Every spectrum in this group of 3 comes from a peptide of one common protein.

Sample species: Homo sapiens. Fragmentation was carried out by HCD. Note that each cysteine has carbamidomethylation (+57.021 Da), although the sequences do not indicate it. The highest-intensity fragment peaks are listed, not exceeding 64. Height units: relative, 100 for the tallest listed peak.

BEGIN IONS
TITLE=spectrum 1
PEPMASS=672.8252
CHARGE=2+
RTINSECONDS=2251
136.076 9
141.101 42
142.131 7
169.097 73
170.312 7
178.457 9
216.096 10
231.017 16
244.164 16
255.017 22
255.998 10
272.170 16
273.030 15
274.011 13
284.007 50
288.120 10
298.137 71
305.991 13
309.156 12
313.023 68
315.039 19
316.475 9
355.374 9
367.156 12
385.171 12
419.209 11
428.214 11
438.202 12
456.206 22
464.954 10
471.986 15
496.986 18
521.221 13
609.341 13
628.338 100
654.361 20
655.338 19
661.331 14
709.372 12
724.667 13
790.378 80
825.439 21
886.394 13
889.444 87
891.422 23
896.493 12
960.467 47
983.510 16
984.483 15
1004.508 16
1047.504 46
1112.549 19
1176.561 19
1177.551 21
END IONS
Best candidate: PAESAVEELM(ox)PR 0.99
Annotated peaks: 141.10 (a(2)); 169.10 (b(2)); 272.17 (y(2)); 288.12 (internal AES); 298.14 (b(3)); 367.16 (b(4)-H2O); 385.17 (b(4)); 419.21 (y(3)); 428.21 (a(5)); 438.20 (b(5)-H2O); 456.21 (b(5)); 661.33 (y(5)); 790.38 (y(6)); 825.44 (y(7)-CH4SO); 889.44 (y(7)); 960.47 (y(8)); 983.51 (y(9)-CH4SO); 1047.50 (y(9)); 1112.55 (y(10)-CH4SO); 1176.56 (y(10))

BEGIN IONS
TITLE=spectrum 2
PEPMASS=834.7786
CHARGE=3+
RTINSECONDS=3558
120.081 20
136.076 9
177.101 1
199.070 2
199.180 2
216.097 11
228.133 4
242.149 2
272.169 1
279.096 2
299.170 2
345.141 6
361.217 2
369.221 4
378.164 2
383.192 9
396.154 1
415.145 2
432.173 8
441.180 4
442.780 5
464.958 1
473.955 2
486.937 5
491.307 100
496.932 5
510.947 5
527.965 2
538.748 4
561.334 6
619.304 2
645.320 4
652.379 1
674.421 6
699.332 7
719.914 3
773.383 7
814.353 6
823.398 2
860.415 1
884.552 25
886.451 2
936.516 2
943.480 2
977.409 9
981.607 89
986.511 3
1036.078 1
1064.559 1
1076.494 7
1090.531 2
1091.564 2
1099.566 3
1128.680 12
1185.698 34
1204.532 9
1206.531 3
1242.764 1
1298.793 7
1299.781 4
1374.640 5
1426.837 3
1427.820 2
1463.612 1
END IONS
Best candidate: TNESPGIDYVQIGFPPLLSIVSR 0.99
Annotated peaks: 120.08 (imm. F); 136.08 (imm. Y); 199.07 (b(2)-NH3); 216.10 (b(2)); 228.13 (internal VQ); 242.15 (internal QI); 272.17 (y(5)-H2O++); 279.10 (internal DY); 299.17 (internal QIG); 345.14 (b(3)); 361.22 (y(3)); 378.16 (internal DYV); 383.19 (internal PGID); 415.15 (b(4)-NH3); 432.17 (b(4)); 442.78 (y(8)++); 491.31 (y(9)++); 561.33 (y(5)); 645.32 (internal PGIDYV); 674.42 (y(6)); 699.33 (b(7)); 814.35 (b(8)); 884.55 (y(8)); 977.41 (b(9)); 981.61 (y(9)); 1036.08 (y(19)++); 1076.49 (b(10)); 1128.68 (y(10)); 1185.70 (y(11)); 1204.53 (b(11)); 1298.79 (y(12)); 1374.64 (b(13)); 1426.84 (y(13))

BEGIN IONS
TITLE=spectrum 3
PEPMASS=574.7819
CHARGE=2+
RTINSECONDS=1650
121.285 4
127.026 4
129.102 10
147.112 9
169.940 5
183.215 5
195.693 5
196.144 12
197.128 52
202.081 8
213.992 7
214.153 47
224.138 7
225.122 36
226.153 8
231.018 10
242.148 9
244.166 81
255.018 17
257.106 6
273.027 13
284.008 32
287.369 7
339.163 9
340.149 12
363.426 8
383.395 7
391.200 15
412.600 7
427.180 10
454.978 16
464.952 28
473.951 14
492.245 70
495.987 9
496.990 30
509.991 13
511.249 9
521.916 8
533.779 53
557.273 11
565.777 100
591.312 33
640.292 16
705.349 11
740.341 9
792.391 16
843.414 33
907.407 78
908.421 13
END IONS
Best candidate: QLDSNVTM(ox)PK 0.99
Annotated peaks: 129.10 (y(1)-H2O); 147.11 (y(1)); 202.08 (internal SN); 214.15 (a(2)); 224.14 (b(2)-H2O); 225.12 (b(2)-NH3); 226.15 (y(2)-H2O); 242.15 (b(2)); 244.17 (y(2)); 339.16 (b(3)-H2O); 340.15 (b(3)-NH3); 391.20 (y(3)); 427.18 (b(4)-NH3); 492.25 (y(4)); 565.78 (precursor-H2O++); 591.31 (y(5)); 640.29 (b(6)-NH3); 705.35 (y(6)); 740.34 (b(7)-H2O); 792.39 (y(7)); 843.41 (y(8)-CH4SO); 907.41 (y(8))

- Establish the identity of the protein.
  Gem-associated protein 2 (GEMIN2, O14893).

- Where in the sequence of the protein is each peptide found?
  PAESAVEELMPR (16-27), QLDSNVTMPK (128-137), TNESPGIDYVQIGFPPLLSIVSR (163-185).

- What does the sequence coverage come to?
  45 out of 280 residues (16%).